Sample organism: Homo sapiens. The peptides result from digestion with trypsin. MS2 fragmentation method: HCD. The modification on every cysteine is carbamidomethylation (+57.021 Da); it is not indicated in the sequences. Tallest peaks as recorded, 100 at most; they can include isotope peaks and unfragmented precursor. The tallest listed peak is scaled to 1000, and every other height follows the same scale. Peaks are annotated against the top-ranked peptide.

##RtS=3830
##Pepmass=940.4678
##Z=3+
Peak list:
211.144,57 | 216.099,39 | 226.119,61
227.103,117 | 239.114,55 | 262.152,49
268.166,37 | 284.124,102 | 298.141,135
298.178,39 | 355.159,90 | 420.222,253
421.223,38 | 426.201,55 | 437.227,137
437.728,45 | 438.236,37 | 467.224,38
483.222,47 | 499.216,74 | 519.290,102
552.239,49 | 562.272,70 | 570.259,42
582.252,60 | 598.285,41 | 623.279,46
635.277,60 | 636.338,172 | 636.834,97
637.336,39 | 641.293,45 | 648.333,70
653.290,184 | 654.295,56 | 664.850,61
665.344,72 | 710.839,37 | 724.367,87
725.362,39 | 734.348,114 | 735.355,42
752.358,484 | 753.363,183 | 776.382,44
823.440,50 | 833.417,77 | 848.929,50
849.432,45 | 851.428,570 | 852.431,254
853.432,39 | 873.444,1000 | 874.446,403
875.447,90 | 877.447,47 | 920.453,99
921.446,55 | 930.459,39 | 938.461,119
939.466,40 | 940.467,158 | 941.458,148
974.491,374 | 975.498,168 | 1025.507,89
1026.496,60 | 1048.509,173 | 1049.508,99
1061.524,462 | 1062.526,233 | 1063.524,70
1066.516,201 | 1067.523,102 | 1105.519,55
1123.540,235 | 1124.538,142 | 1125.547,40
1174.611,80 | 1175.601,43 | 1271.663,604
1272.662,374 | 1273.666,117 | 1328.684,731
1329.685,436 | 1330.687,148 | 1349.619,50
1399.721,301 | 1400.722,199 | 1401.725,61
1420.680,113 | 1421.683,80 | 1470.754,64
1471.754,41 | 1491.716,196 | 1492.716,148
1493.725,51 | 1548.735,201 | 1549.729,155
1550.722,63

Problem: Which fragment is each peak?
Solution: 211.144 -> int(PL); 216.099 -> int(SQ); 226.119 -> int(PQ); 227.103 -> int(PE); 239.114 -> b2+; 262.152 -> y2+; 268.166 -> int(GPL); 284.124 -> int(GPE); 298.141 -> int(PEA); 298.178 -> int(PLS); 355.159 -> int(PQE); 420.222 -> y4+; 421.223 -> y4+ M+1; 426.201 -> int(PEAAG); 437.227 -> y8++; 437.728 -> y8++ M+1; 467.224 -> b4+; 519.290 -> y5+; 562.272 -> b11++; 582.252 -> b5+; 635.277 -> b6-H2O+; 636.338 -> y12++; 636.834 -> y12++ M+1; 637.336 -> y12++ M+2; 648.333 -> y6+; 653.290 -> b6+; 654.295 -> b6+ M+1; 664.850 -> y13++; 710.839 -> b14++; 724.367 -> a7+; 734.348 -> b7-H2O+; 735.355 -> b7-H2O+ M+1; 752.358 -> b7+; 753.363 -> b7+ M+1; 776.382 -> y7+; 833.417 -> b8-H2O+; 848.929 -> y17++; 849.432 -> y17++ M+1; 851.428 -> b8+; 852.431 -> b8+ M+1; 853.432 -> b8+ M+2; 873.444 -> y8+; 874.446 -> y8+ M+1; 875.447 -> y8+ M+2; 877.447 -> y18++; 920.453 -> b9-H2O+; 938.461 -> b9+; 939.466 -> b9+ M+1; 940.467 -> precursor+++; 974.491 -> y9+; 975.498 -> y9+ M+1; 1025.507 -> y21-H2O++; 1048.509 -> b10-H2O+; 1049.508 -> b10-H2O+ M+1; 1061.524 -> y10+; 1062.526 -> y10+ M+1; 1063.524 -> y10+ M+2; 1066.516 -> b10+; 1067.523 -> b10+ M+1; 1105.519 -> b11-H2O+; 1123.540 -> b11+; 1124.538 -> b11+ M+1; 1125.547 -> b11+ M+2; 1174.611 -> y11+; 1271.663 -> y12+; 1272.662 -> y12+ M+1; 1273.666 -> y12+ M+2; 1328.684 -> y13+; 1329.685 -> y13+ M+1; 1330.687 -> y13+ M+2; 1399.721 -> y14+; 1400.722 -> y14+ M+1; 1401.725 -> y14+ M+2; 1420.680 -> b14+; 1421.683 -> b14+ M+1; 1470.754 -> y15+; 1471.754 -> y15+ M+1; 1491.716 -> b15+; 1492.716 -> b15+ M+1; 1493.725 -> b15+ M+2; 1548.735 -> b16+; 1549.729 -> b16+ M+1; 1550.722 -> b16+ M+2

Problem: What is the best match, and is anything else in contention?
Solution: HTVEDAVVSQGPEAAGPLSTPQEVSASR
ID confidence: 0.99

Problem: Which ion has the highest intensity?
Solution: The identity of the m/z 873.444 peak is y8+: the last 8 residues (PQEVSASR), charge 1+.

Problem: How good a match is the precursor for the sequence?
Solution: Compared with the calculated m/z (940.4651), the error amounts to +2.9 ppm.